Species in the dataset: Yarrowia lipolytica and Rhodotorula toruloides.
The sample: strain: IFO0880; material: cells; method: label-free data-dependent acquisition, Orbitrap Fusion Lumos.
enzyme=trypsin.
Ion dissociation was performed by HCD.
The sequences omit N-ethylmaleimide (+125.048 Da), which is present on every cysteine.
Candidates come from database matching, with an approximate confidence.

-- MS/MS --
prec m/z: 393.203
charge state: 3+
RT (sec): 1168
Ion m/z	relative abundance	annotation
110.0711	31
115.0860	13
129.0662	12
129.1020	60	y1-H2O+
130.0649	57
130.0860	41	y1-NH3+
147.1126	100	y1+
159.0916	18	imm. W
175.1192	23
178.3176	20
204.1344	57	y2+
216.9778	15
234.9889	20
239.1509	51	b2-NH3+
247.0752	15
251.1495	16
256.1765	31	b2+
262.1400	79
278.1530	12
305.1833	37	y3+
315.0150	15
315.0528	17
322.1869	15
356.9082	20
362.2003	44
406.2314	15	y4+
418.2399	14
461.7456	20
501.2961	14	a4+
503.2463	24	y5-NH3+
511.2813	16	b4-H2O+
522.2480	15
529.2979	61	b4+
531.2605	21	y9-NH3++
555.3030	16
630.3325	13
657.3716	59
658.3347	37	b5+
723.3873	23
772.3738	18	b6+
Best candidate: VRWSENTTGK
Probability correct: 99%
Mods: none
Formula: C50H80N16O17
Calculated mass: 1176.5887 Da
Matched intensity: 51%
Bond coverage: 7 of 9
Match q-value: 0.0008
Order not shown by the fragments: V1-R2, W3-S4